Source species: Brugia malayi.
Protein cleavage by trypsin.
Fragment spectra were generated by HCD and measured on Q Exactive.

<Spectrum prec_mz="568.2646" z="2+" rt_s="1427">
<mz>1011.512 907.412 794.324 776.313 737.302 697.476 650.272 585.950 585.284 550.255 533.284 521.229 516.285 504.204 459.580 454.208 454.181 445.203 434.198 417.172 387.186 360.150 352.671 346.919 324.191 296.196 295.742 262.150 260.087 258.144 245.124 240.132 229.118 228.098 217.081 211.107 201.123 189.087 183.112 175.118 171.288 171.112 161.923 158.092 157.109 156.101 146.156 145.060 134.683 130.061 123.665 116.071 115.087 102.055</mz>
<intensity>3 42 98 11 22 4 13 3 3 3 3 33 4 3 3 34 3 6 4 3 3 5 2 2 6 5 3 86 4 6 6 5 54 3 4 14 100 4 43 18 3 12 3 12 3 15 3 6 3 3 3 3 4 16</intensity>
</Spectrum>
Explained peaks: 102.055 = a1 | 145.060 = internal GS | 157.109 = y1-H2O | 158.092 = y1-NH3 | 171.112 = internal IG | 175.118 = y1 | 189.087 = internal SE-CO | 201.123 = a2 | 211.107 = b2-H2O | 217.081 = internal SE | 229.118 = b2 | 240.132 = internal IGS-H2O | 245.124 = y2-NH3 | 258.144 = internal IGS | 260.087 = internal SGD | 262.150 = y2 | 324.191 = b3-H2O | 360.150 = y3-NH3 | 387.186 = internal IGSE | 417.172 = y4-NH3 | 434.198 = y4 | 445.203 = y9-H2O²⁺ | 454.208 = y9²⁺ | 504.204 = y5-NH3 | 521.229 = y5 | 650.272 = y6 | 737.302 = y7 | 776.313 = y8-H2O | 794.324 = y8 | 907.412 = y9
Call: EVIGSESGDSR [high]
Mass error: -0.6 ppm
Share of listed intensity explained: 83%
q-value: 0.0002
Protein match: Bm7212 (bma-cand-1, A0A0K0JRD2)
Location: 952-962
Order not fixed by the main ion series: E1-V2, G8-D9